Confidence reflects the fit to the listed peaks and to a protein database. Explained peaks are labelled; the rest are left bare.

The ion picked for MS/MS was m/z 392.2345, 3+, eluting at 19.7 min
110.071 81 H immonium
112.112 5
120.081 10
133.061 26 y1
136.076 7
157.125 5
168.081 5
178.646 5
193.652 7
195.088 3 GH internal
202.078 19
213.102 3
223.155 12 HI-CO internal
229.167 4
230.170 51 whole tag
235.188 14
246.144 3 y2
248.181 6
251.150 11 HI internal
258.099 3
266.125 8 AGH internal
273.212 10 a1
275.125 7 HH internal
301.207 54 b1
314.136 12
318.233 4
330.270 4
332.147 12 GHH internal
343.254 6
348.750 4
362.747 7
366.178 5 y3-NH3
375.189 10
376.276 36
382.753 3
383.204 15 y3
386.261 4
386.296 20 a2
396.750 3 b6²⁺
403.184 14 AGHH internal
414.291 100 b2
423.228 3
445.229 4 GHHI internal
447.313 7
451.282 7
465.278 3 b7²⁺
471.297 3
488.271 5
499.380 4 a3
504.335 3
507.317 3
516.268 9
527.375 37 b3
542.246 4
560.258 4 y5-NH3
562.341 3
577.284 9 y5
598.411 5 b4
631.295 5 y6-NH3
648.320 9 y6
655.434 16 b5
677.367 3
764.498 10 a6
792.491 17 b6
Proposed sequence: [TMT6plex]-AILAGHHIN
ID confidence: secure
Lower-ranked matches: none
Monoisotopic mass: 1173.6821 Da
Explained intensity: 71%
Bond coverage: 8 of 8
Precursor neutral mass: 1173.682 Da
Order not fixed by the main ion series: none

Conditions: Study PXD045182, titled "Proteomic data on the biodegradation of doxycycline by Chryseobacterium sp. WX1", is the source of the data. Organism(s): Chryseobacterium sp. P567. Sample details: strain: WX1; material: cells; time: 24 h; medium: doxycycline degradation medium. Digestion: trypsin. Instrument used: Orbitrap Exploris 480. Fragmentation used: HCD.